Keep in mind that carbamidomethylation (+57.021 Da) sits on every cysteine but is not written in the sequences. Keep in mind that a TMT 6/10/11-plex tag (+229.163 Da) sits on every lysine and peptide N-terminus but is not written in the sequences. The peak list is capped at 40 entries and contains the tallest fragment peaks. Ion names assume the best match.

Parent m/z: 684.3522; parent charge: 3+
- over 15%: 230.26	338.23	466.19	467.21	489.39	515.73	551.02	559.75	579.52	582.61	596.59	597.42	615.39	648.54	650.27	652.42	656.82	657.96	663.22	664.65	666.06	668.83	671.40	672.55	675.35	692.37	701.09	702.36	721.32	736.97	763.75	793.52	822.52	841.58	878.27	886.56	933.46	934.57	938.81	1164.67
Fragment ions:
338.23 → y2
466.19 → y3
721.32 → y6
822.52 → y7
559.75 → y11++
933.46 → b7
515.73 → b8++
615.39 → b11++
666.06 → b12++
736.97 → b14++
793.52 → b15++
938.81 → b17++
656.82 → b12-H2O++
579.52 → b10++ or y4
650.27 → y5 or b4
692.37 → b13-H2O++ or y14-H2O++
701.09 → y14++ or b13++
934.57 → b7 iso1
Best candidate: ASFDPDAPAGATAALQYR
Estimated probability: 90%
Molecular formula: C88[13C]4H140N23[15N]O29
Monoisotopic mass: 2050.0323 Da
Matched intensity: 56%
Bond coverage: 8 of 17
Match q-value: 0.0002
Protein: REJ domain (PAPYR_7298, A0ABQ8UDE2)
Taxon: Paratrimastix pyriformis

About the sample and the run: Biological source: Paratrimastix pyriformis. The sample: material: cells; tmt channels: differential centrifugation subcellular fractions (LOPIT). Proteolysis was carried out with trypsin. For these measurements the instrument was Orbitrap Fusion and fragmentation was done by CID. The fragment scans are low resolution (about ±0.5 m/z).